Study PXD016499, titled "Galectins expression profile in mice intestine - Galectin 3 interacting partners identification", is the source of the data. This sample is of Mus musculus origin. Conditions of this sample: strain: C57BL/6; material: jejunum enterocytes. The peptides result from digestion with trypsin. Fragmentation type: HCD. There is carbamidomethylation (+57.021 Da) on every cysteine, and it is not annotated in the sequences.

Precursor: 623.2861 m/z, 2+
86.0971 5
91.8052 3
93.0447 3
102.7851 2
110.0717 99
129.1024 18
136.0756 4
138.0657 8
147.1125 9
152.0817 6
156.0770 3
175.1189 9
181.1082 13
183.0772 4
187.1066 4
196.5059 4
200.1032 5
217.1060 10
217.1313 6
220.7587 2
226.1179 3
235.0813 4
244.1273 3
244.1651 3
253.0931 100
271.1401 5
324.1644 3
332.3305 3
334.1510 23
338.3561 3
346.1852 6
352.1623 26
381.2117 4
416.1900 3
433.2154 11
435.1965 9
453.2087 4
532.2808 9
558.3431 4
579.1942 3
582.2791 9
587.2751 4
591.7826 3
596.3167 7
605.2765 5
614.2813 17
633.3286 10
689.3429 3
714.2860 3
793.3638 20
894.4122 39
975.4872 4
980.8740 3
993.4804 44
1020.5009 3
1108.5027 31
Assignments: {"175.1189": "y1", "346.1852": "y4", "433.2154": "y5", "532.2808": "y6", "633.3286": "y7", "793.3638": "y8", "894.4122": "y9", "993.4804": "y10", "1108.5027": "y11", "253.0931": "b2", "352.1623": "b3", "453.2087": "b4", "714.2860": "b6", "416.1900": "y5-NH3", "235.0813": "b2-H2O", "334.1510": "b3-H2O", "435.1965": "b4-H2O", "324.1644": "a3", "614.2813": "p-H2O++", "187.1066": "int VS", "226.1179": "int VSG-H2O", "244.1273": "int VSG", "110.0717": "imm H"}
Possible identities:
- HDVTCTVSGGGR (prob. 0.99)
Modified residues: only the fixed ones | Precursor error: +0.7 ppm | Explained intensity: 74% | Protein: Small ribosomal subunit protein uS9m (Mrps9, Q9D7N3) | Location: 320-331 | Residues whose order the peaks leave open: none